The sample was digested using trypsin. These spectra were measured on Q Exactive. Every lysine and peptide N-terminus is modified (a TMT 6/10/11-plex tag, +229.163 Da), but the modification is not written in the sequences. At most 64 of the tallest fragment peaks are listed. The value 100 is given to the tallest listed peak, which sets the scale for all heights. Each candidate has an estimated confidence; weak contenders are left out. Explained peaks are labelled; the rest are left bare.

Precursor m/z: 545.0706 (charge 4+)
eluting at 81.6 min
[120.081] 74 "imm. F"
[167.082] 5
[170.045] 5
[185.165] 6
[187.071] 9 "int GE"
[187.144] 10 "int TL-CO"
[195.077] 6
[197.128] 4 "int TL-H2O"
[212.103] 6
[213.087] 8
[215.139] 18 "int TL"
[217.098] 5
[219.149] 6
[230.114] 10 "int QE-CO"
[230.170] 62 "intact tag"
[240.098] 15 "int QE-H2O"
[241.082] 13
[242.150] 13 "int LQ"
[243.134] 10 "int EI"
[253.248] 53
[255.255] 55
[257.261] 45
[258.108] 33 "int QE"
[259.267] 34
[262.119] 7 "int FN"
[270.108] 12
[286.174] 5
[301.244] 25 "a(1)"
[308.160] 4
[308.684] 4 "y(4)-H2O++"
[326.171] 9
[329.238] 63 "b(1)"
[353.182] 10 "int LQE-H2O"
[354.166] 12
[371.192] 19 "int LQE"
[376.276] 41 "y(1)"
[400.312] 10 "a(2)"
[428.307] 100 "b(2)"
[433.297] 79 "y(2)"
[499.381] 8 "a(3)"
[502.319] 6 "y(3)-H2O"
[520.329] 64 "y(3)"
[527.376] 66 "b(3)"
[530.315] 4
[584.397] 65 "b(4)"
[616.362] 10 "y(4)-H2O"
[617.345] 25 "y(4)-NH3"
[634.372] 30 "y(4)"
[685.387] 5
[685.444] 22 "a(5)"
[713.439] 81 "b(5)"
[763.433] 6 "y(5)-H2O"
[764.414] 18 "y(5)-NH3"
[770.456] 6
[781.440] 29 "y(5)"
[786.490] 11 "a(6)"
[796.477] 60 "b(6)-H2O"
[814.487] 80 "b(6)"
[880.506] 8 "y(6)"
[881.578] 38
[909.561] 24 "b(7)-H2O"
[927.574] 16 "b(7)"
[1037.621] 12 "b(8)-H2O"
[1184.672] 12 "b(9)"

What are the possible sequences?
VVVGETLQEIVFNSGK
Estimated confidence: 99%

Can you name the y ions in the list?
y1, y2, y3, y4, y5 and y6.

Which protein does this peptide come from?
Protein disulfide-isomerase (KIW84_052612, A0A9D4WP68, Pisum sativum), residues 379 to 394 (other genes whose proteins hold it: 3).